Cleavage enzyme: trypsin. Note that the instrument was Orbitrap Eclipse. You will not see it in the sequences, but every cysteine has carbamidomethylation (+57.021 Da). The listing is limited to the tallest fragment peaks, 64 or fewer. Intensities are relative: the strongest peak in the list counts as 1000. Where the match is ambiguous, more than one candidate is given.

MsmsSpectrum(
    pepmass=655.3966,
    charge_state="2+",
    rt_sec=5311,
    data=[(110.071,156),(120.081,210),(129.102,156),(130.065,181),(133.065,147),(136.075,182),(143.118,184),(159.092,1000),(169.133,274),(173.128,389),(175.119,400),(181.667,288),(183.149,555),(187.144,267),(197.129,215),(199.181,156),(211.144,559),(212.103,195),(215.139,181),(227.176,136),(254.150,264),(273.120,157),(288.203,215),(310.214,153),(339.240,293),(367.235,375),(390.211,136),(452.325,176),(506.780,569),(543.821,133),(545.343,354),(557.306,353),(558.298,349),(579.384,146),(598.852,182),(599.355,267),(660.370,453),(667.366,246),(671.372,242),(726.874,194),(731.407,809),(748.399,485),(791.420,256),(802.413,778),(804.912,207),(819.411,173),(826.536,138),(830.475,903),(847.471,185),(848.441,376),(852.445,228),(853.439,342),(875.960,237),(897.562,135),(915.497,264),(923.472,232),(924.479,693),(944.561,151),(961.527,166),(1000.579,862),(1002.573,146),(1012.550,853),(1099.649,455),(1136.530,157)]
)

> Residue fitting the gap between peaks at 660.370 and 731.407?
For a gap of 71.037, the match is alanine (A), with residue mass 71.037.

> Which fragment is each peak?
175.119 (y1), 545.343 (y5), 660.370 (y6), 731.407 (y7), 830.475 (y8), 1000.579 (y10), 1099.649 (y11), 598.852 (y12^2+), 211.144 (b2), 310.214 (b3), 367.235 (b4), 579.384 (b6), 183.149 (a2), 339.240 (a4), 254.150 (PVG internal), 599.355 (y12^2+ isotope)

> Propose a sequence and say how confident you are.
#1 LPVGIVAN(deam)GVLTR [99%]

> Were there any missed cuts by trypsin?
No missed cleavages.

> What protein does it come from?
Putative amidase AmiC (amiC, P9WQ95), residues 210 to 222.